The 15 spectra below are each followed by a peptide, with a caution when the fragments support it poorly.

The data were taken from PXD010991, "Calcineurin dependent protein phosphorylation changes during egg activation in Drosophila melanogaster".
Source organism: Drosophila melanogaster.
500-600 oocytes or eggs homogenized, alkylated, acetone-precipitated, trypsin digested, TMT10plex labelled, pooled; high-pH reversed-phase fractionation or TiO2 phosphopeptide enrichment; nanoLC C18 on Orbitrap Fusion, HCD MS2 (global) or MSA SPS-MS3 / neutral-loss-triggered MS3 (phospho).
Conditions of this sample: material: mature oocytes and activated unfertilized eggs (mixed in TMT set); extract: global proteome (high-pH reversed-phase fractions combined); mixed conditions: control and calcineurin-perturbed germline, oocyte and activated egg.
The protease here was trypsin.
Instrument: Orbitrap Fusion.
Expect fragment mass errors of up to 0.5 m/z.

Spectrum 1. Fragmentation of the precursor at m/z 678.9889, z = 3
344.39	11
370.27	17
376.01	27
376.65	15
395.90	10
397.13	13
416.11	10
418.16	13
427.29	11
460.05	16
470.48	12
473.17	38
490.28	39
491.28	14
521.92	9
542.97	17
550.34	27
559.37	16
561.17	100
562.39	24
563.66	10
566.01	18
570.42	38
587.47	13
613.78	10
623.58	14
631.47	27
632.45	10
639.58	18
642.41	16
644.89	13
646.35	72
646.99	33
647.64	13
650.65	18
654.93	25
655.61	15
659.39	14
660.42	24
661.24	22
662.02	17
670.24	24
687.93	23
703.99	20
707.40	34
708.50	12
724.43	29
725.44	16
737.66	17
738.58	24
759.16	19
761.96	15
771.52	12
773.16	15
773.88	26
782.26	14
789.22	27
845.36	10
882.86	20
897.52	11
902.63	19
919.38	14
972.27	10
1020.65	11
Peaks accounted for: 490.28 is y_2 +NK(tmt), 561.17 is y_3 +A, 660.42 is y_4 +V, 570.42 is b_3 +(tmt)-NPE, 707.40 is b_4 +H, 642.41 is y_4-18, 724.43 is b_12-98(2+) or y_11-18(2+), 646.35 is precursor-98(3+), 491.28 is y_2 isotope, 708.50 is b_4 isotope
Leading candidate: (tmt)-NPEHAAS(ph)DDEVANK(tmt) (prob. 0.99)

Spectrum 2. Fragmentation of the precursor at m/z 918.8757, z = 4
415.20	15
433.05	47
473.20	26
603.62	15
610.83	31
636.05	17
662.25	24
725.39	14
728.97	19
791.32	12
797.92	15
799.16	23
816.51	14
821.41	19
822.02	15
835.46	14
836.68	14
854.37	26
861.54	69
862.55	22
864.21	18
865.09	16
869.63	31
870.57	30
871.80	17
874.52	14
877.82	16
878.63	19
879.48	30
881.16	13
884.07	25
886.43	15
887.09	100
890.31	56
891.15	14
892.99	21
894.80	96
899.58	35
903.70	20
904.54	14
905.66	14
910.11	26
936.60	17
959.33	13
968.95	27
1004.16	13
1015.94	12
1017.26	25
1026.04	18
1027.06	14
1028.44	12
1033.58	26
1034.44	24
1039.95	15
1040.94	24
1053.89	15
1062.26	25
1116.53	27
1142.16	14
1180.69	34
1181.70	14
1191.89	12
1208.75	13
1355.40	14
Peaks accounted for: 861.54 is y_9, 1033.58 is y_11 +GD, 1180.69 is y_12 +M(ox), 797.92 is y_15(2+) +YNH, 636.05 is b_8(2+), 728.97 is b_10(2+) +GE, 1039.95 is b_15(2+), 433.05 is b_5(2+) or y_5, 894.80 is precursor-98(4+), 1181.70 is y_12 isotope
Leading candidate: (tmt)-RYNNSNYEGES(ph)DNPEYNHM(ox)GDAELDGSGGR (prob. 0.70) or (tmt)-RYNNS(ph)NYEGESDNPEYNHM(ox)GDAELDGSGGR (prob. 0.05) or (tmt)-RYNNSNY(ph)EGESDNPEYNHM(ox)GDAELDGSGGR (prob. 0.05) or something unlisted (prob. 0.20)

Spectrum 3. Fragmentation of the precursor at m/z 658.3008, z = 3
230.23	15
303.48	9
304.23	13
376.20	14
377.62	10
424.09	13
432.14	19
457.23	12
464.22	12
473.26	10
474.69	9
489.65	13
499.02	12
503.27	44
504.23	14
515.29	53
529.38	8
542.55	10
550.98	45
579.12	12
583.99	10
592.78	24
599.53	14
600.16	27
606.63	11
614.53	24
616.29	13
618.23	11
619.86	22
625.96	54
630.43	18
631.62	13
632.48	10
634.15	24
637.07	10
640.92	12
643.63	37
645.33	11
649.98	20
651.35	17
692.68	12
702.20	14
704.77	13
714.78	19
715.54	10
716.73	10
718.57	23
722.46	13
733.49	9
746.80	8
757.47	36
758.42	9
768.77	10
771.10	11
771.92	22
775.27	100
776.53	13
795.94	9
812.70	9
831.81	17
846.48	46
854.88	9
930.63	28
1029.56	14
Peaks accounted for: 304.23 is y_2 +ER, 432.14 is y_3 +Q, 503.27 is y_4 +A, 775.27 is y_7 +GSQ, 846.48 is y_8 +A, 424.09 is y_8(2+), 473.26 is y_9(2+) +V, 714.78 is y_14(2+), 1029.56 is b_9-98, 550.98 is b_10-98(2+), 722.46 is b_14-98(2+), 625.96 is precursor-98(3+), 504.23 is y_4 isotope
Leading candidate: (tmt)-ISDDS(ph)GGSVAGSQAQER (prob. 0.45) or (tmt)-ISDDSGGS(ph)VAGSQAQER (prob. 0.30) or (tmt)-IS(ph)DDSGGSVAGSQAQER (prob. 0.20)

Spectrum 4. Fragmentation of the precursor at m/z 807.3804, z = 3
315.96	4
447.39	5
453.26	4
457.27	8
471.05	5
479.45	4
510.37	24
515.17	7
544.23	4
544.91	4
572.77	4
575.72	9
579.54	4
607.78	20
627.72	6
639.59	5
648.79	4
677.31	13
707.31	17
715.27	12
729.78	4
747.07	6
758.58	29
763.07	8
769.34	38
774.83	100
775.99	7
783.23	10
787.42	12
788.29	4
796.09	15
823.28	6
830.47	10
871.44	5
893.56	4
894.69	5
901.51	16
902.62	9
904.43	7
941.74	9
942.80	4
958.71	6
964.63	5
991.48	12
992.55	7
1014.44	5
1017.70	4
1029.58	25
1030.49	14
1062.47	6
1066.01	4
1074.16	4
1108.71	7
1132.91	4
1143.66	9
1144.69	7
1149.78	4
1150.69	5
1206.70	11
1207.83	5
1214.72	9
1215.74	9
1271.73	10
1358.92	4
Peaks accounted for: 510.37 is y_4, 677.31 is y_5 +S(ph), 904.43 is y_7 +VQ, 991.48 is y_8 +S, 1062.47 is y_9 +A, 1206.70 is y_11 +GS, 639.59 is y_12(2+) +A, 796.09 is y_16(2+), 457.27 is b_2 +(tmt)-NI, 830.47 is b_6, 901.51 is b_7 +A, 1029.58 is b_9 +GA, 1143.66 is b_10 +N, 1214.72 is b_11 +A, 607.78 is b_11(2+), 1271.73 is b_12 +G, 893.56 is y_8-98, 447.39 is y_8-98(2+), 964.63 is y_9-98, 1108.71 is y_11-98, 747.07 is y_16-98(2+), 715.27 is b_14(2+) or b_5, 774.83 is precursor-98(3+), 902.62 is b_7 isotope, 992.55 is y_8 isotope, 1030.49 is b_9 isotope, 1144.69 is b_10 isotope, 1207.83 is y_11 isotope, 1215.74 is b_11 isotope
Leading candidate: (tmt)-NISGNDAGANAGSASVQS(ph)PTHR (prob. 0.98)

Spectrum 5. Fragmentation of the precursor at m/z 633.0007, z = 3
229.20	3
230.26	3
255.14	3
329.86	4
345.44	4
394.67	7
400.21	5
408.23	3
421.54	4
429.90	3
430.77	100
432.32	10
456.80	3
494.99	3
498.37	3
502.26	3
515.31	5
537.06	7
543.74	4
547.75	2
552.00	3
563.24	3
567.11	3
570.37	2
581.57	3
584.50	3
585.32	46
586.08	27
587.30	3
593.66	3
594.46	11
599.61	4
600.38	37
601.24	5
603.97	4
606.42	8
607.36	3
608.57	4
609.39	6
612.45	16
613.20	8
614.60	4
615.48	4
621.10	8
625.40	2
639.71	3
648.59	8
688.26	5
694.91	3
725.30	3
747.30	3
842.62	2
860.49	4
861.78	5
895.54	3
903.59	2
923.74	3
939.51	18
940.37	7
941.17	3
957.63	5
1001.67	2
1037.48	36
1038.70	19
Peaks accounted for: 432.32 is y_4, 1037.48 is y_9, 860.49 is b_4, 430.77 is b_4(2+), 957.63 is b_5 +P, 515.31 is y_5-18, 585.32 is b_7-98(2+), 939.51 is b_5-18 or y_9-98, 600.38 is precursor-98(3+)
Leading candidate: (tmt)-K(tmt)ASDPET(ph)PTSVAR (prob. 0.50) or (tmt)-K(tmt)ASDPETPT(ph)SVAR (prob. 0.30) or (tmt)-K(tmt)ASDPETPTS(ph)VAR (prob. 0.15)

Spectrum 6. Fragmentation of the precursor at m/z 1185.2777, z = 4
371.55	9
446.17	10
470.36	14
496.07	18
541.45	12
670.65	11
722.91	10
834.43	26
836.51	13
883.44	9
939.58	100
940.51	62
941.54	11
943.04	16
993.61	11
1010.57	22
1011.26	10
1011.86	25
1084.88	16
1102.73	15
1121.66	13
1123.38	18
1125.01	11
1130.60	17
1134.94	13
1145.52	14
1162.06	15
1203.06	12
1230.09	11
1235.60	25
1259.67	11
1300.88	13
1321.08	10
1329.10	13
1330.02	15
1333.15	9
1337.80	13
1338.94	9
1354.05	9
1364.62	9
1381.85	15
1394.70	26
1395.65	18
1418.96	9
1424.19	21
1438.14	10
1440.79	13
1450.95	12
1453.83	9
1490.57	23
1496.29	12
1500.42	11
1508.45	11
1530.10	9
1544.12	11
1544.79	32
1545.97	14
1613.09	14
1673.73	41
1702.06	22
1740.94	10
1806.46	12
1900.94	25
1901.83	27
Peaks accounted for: 470.36 is y_4, 541.45 is y_5 +A, 939.58 is y_9, 1010.57 is y_10 +A, 1337.80 is y_13 +PTE, 1394.70 is y_14 +G, 1123.38 is y_21(2+), 834.43 is b_6, 496.07 is b_7(2+) +R, 1329.10 is b_20(2+), 1544.12 is b_24(2+), 993.61 is y_10-17, 1121.66 is y_11-18, 1440.79 is y_26-18(2+), 446.17 is b_2-18, 1740.94 is b_28-18(2+), 940.51 is y_9 isotope, 1338.94 is y_13 isotope, 1395.65 is y_14 isotope
Leading candidate: (tmt)-M(ox)SITGVRPQDLS(ph)DDDS(ph)EIEYSDEVQEGPTEAPTAEAVVPR (prob. 0.25) or (tmt)-M(ox)SITGVRPQDLSDDDS(ph)EIEYS(ph)DEVQEGPTEAPTAEAVVPR (prob. 0.15) or (tmt)-M(ox)SITGVRPQDLS(ph)DDDSEIEYS(ph)DEVQEGPTEAPTAEAVVPR (prob. 0.15) or (tmt)-M(ox)S(ph)ITGVRPQDLSDDDS(ph)EIEYSDEVQEGPTEAPTAEAVVPR (prob. 0.05) or something unlisted (prob. 0.40)

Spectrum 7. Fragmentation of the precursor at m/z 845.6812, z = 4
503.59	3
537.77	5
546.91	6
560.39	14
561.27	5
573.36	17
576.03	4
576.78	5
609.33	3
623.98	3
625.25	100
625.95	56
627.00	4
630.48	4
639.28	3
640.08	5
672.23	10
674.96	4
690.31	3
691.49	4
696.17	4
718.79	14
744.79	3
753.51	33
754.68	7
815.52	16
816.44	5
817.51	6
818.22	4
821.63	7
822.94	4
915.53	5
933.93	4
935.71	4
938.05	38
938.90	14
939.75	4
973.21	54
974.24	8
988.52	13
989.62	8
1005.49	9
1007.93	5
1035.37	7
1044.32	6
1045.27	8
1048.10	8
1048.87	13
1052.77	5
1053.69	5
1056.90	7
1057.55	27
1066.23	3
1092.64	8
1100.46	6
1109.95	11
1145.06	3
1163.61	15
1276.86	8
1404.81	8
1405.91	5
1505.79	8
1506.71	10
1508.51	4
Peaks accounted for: 560.39 is y_3 +PSK(tmt), 815.52 is y_6 +PSA, 625.25 is y_9(2+) +PRT(ph), 674.96 is y_10(2+) +V, 938.05 is y_15(2+), 1052.77 is y_17(2+) +QT, 1005.49 is b_10, 1092.64 is b_11 +S, 1163.61 is b_12 +A, 1404.81 is b_14 +LQ, 1505.79 is b_15 +T, 753.51 is b_15(2+), 973.21 is b_19(2+), 1066.23 is b_21(2+) +SV, 625.95 is y_15(3+) or y_10-98(2+), 718.79 is y_11(2+) or y_12-98(2+), 988.52 is y_16(2+) or b_10-17, 561.27 is y_3 isotope, 816.44 is y_6 isotope, 1405.91 is b_14 isotope
Leading candidate: (tmt)-NTSSSGGGGASALQTPENVSVPRT(ph)PSAPSK(tmt) (prob. 0.85) or something unlisted (prob. 0.15)

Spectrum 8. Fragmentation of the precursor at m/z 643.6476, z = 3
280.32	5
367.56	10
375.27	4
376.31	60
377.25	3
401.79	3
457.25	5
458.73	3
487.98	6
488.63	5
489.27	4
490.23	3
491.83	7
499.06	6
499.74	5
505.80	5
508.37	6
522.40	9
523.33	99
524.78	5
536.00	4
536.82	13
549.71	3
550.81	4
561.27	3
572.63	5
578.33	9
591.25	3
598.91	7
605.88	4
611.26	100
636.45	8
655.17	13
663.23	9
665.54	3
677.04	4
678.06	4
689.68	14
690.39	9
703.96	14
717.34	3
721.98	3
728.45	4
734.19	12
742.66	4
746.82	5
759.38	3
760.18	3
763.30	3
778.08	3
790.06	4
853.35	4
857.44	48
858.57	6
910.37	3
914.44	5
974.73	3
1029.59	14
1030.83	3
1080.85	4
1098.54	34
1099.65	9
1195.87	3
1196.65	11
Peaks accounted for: 376.31 is y_1 +K(tmt), 523.33 is y_2 +F, 636.45 is y_3 +I, 367.56 is y_4(2+) +P, 508.37 is y_6(2+) +DS(ph), 536.82 is y_7(2+) +G, 857.44 is b_5, 914.44 is b_6 +G, 1029.59 is b_7 +D, 1196.65 is b_8 +S(ph), 703.96 is b_10(2+) +PI, 401.79 is y_5-98(2+), 487.98 is y_7-98(2+), 759.38 is b_5-98, 1098.54 is b_8-98, 655.17 is b_10-98(2+), 728.45 is b_11-98(2+), 611.26 is precursor-98(3+), 377.25 is y_1 isotope, 858.57 is b_5 isotope, 1099.65 is b_8-98 isotope
Leading candidate: (tmt)-VTS(ph)PYGDS(ph)PIFK(tmt) (prob. 0.80) or (tmt)-VT(ph)SPYGDS(ph)PIFK(tmt) (prob. 0.15)

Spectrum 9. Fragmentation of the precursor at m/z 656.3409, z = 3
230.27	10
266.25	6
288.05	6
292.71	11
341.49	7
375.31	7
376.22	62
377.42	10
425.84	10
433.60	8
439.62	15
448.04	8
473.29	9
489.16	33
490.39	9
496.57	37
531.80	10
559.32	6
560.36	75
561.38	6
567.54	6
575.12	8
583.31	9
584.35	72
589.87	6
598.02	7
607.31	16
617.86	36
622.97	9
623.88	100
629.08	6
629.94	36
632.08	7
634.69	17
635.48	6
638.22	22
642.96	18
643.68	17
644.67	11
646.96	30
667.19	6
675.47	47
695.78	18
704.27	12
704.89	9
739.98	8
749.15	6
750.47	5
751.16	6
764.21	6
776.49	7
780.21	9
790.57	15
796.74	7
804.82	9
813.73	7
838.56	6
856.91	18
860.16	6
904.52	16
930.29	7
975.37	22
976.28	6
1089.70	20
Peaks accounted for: 376.22 is y_1 +K(tmt), 489.16 is y_2 +L, 560.36 is y_3 +A, 675.47 is y_4 +D, 790.57 is y_5 +D, 904.52 is y_6 +N, 1089.70 is y_8 +NA, 643.68 is y_10(2+) +PV, 804.82 is y_12(2+) +RS(ph), 439.62 is b_5(2+), 496.57 is b_6(2+) +N, 646.96 is b_9(2+) +AND, 704.27 is b_10(2+) +D, 739.98 is b_11(2+) +A, 584.35 is b_3-98, 292.71 is b_3-98(2+), 448.04 is b_6-98(2+), 598.02 is b_9-98(2+), 975.37 is y_7 or b_6-17, 623.88 is precursor-98(3+), 561.38 is y_3 isotope
Leading candidate: (tmt)-ERS(ph)PVNANDDALK(tmt) (prob. 0.99)

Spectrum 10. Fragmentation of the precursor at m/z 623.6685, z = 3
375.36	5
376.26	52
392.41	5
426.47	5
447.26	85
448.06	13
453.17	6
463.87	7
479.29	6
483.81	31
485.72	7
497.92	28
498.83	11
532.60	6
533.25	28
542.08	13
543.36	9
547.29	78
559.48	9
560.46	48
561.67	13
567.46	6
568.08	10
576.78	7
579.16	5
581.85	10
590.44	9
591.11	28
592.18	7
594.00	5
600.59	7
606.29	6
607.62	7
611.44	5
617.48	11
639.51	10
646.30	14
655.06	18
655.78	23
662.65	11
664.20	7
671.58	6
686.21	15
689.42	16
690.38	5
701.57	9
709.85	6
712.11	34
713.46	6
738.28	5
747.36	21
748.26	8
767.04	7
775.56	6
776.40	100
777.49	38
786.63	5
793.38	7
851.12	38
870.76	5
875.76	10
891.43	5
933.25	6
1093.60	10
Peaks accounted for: 376.26 is y_1 +K(tmt), 447.26 is y_2 +A, 560.46 is y_3 +I, 689.42 is y_4 +E, 776.40 is y_5 +S, 617.48 is b_3 +(tmt)-SHY, 497.92 is b_6(2+) +S(ph)PL, 1093.60 is b_7 +V, 547.29 is b_7(2+), 655.78 is b_9(2+) +SE, 712.11 is b_10(2+) +I, 747.36 is b_11(2+) +A, 686.21 is b_4-98, 392.41 is b_5-98(2+), 542.08 is b_8-98(2+), 581.85 is b_8-18(2+), 606.29 is b_9-98(2+), 646.30 is b_9-18(2+), 543.36 is y_8(2+) or y_3-17, 690.38 is y_4 isotope, 777.49 is y_5 isotope
Leading candidate: (tmt)-SHYS(ph)PLVSEIAK(tmt) (prob. 0.85) or (tmt)-S(ph)HYSPLVSEIAK(tmt) (prob. 0.10)

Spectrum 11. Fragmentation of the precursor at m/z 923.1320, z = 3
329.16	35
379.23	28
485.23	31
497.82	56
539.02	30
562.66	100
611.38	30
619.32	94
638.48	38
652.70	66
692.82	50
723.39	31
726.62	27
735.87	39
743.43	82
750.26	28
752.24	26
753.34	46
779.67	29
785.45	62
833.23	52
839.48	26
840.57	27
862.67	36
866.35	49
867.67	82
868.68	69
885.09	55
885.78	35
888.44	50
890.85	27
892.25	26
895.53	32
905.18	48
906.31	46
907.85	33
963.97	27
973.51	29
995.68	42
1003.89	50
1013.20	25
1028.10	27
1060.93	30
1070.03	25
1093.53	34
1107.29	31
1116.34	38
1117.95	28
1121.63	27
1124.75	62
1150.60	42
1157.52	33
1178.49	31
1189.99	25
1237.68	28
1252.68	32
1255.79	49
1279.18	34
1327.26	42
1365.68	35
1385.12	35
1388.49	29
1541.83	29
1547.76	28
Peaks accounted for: 743.43 is y_6, 1255.79 is y_11, 329.16 is b_1 +(tmt)-V, 652.70 is b_4 +PLL, 867.67 is b_6 +TN, 995.68 is b_7 +Q, 1124.75 is b_8 +E, 785.45 is b_12(2+), 1013.20 is b_16(2+), 1070.03 is b_17(2+) +N, 1178.49 is b_19(2+) +ES, 839.48 is y_7-17, 1237.68 is b_9 or y_11-18, 890.85 is precursor-98(3+)
Leading candidate: (tmt)-VPLLTNQELFQGNLDLNESNLS(ph) (prob. 0.65) or (tmt)-VPLLTNQELFQGNLDLNES(ph)NLS (prob. 0.35)

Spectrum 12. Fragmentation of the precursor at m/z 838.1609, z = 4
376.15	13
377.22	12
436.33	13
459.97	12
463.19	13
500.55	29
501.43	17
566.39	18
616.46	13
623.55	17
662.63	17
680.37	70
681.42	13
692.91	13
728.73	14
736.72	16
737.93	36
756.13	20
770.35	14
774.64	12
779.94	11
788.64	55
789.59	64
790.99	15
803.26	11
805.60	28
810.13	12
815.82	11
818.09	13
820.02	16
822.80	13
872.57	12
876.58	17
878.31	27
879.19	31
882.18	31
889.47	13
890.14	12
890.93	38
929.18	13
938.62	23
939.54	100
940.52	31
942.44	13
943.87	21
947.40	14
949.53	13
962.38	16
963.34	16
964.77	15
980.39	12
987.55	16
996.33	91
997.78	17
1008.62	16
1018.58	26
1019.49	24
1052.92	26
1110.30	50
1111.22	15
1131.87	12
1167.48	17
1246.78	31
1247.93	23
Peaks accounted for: 942.44 is y_8, 882.18 is y_15(2+), 939.54 is y_16(2+) +D, 996.33 is y_17(2+) +I, 1052.92 is y_18(2+) +L, 1110.30 is y_19(2+) +D, 889.47 is b_6, 1018.58 is b_7 +E, 1246.78 is b_9 +LD, 872.57 is b_6-17, 1131.87 is b_8 or b_18-18(2+), 1247.93 is b_9 isotope
Leading candidate: (tmt)-LNETTTELDLIDSVIQQHQADES(ph)PTSR (prob. 0.95)

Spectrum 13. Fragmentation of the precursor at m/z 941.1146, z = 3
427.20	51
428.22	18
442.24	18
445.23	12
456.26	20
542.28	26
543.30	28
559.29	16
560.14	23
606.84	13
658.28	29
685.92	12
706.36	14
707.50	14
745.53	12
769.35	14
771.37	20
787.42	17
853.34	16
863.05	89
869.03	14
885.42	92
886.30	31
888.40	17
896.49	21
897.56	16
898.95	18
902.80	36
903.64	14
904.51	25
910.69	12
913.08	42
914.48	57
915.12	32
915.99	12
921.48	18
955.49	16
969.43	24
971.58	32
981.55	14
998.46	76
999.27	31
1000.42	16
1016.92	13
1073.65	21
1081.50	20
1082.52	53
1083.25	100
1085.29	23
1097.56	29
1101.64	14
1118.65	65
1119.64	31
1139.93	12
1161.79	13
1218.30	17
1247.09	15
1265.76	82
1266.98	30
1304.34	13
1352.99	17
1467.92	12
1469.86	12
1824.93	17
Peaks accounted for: 456.26 is y_3 +S(ph)NR, 543.30 is y_4 +S, 658.28 is y_5 +D, 771.37 is y_6 +L, 885.42 is y_7 +N, 998.46 is y_8 +L, 1097.56 is y_9 +V, 1247.09 is y_21(2+), 442.24 is b_2 +(tmt)-VL, 914.48 is b_6, 971.58 is b_7 +G, 1118.65 is b_8 +F, 1265.76 is b_9 +F, 1467.92 is b_11 +SD, 863.05 is b_13(2+) +QE, 1082.52 is b_17(2+), 445.23 is y_4-98, 787.42 is y_7-98, 981.55 is y_8-17, 896.49 is b_6-18, 1101.64 is b_8-17, 1073.65 is b_17-18(2+), 1218.30 is b_20-98(2+), 969.43 is b_15(2+) or y_17-98(2+), 886.30 is y_7 isotope, 999.27 is y_8 isotope, 1119.64 is b_8 isotope
Leading candidate: (tmt)-VLENTQGFFSDQEVLNLDSS(ph)NR (prob. 0.75) or (tmt)-VLENTQGFFSDQEVLNLDS(ph)SNR (prob. 0.25)

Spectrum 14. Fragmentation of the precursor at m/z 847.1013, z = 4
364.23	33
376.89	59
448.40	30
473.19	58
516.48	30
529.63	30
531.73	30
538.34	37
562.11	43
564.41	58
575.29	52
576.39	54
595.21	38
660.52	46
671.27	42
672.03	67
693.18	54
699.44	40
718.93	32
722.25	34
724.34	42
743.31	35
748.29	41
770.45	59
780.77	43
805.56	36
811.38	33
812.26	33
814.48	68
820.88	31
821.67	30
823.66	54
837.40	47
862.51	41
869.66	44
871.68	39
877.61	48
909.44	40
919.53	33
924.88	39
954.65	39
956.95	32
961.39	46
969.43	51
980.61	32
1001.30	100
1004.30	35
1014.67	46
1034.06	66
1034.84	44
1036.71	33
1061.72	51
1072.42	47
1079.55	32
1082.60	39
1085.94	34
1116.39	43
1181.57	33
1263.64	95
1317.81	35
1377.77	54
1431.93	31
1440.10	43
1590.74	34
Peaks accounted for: 531.73 is b_3 +(tmt)-FPG, 1263.64 is b_11, 364.23 is y_3-98
Leading candidate: (tmt)-FPGQTGNTSGSGNNLPVNS(ph)PGDNGDDDLYS(ph) (prob. 0.15) or (tmt)-FPGQTGNTS(ph)GSGNNLPVNS(ph)PGDNGDDDLYS (prob. 0.05) or (tmt)-FPGQTGNTSGS(ph)GNNLPVNS(ph)PGDNGDDDLYS (prob. 0.05) or (tmt)-FPGQT(ph)GNTSGSGNNLPVNS(ph)PGDNGDDDLYS (prob. 0.05) or something unlisted (prob. 0.70)

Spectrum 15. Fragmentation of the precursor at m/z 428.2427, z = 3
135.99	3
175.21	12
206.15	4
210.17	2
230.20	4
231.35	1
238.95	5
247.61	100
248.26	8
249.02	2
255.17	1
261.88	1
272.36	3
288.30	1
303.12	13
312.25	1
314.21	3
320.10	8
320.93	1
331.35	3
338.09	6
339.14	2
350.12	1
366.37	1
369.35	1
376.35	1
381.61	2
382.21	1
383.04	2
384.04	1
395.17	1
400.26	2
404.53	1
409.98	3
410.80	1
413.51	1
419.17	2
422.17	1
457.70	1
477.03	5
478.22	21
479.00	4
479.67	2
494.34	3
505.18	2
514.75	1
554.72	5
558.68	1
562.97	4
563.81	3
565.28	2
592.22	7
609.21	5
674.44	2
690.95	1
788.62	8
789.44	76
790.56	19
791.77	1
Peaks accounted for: 175.21 is y_1 +R, 494.34 is y_3 +YR, 247.61 is y_3(2+), 609.21 is y_4 +D, 478.22 is b_2 +(tmt)-TF, 674.44 is b_4 +PV, 789.44 is b_5 +D, 314.21 is y_2-17, 303.12 is a_1, 135.99 is immonium Y, 790.56 is b_5 isotope
Leading candidate: (tmt)-TFPVDYRR (prob. 0.98)